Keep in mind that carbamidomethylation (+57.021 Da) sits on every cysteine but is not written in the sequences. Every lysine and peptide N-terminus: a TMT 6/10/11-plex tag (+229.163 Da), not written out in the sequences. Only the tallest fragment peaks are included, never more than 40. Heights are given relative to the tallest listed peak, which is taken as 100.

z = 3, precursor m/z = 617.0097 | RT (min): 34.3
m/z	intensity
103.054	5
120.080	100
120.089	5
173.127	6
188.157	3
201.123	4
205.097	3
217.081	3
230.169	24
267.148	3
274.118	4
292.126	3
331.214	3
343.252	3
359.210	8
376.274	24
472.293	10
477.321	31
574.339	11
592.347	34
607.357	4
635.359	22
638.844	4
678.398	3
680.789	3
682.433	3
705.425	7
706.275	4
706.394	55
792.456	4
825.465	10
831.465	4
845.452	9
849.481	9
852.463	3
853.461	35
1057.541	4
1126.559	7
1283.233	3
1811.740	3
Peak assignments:
m/z 376.27: y1
m/z 477.32: y2
m/z 592.35: y3
m/z 705.43: y4
m/z 792.46: y5
m/z 849.48: y6
m/z 359.21: b1
m/z 472.29: b2
m/z 635.36: b3
m/z 706.39: b4
m/z 853.46: b5
m/z 1057.54: b7
m/z 574.34: y3-H2O
m/z 831.47: y6-H2O
m/z 1126.56: b8-H2O
m/z 331.21: a1
m/z 607.36: a3
m/z 678.40: a4
m/z 825.47: a5
m/z 173.13: internal SL-CO
m/z 201.12: internal SL
m/z 205.10: internal FG
m/z 217.08: internal DT
m/z 274.12: internal FGS-H2O
m/z 292.13: internal FGS
m/z 120.08: immonium F
m/z 230.17: cleaved tag
Top candidate: ELYAFFGSLDTK
Estimated confidence: near certain, 99%
Runners-up: -
Mods: only the fixed ones | Error: -0.1 ppm | Intensity explained: 90% | Cleavages seen: 11 of 11 | Source protein: BRISC and BRCA1 A complex member 1 (BABAM1, A0A8V1AH74) | Observed mass: 1848.007 Da

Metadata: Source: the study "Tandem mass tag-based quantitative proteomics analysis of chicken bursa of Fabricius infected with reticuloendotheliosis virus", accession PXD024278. The sample derives from Gallus gallus. Experimental condition: strain: specific-pathogen-free chicken; material: bursa of Fabricius; fraction: 8. Enzyme: trypsin. Fragmentation was carried out by HCD, with Q Exactive Plus as the instrument.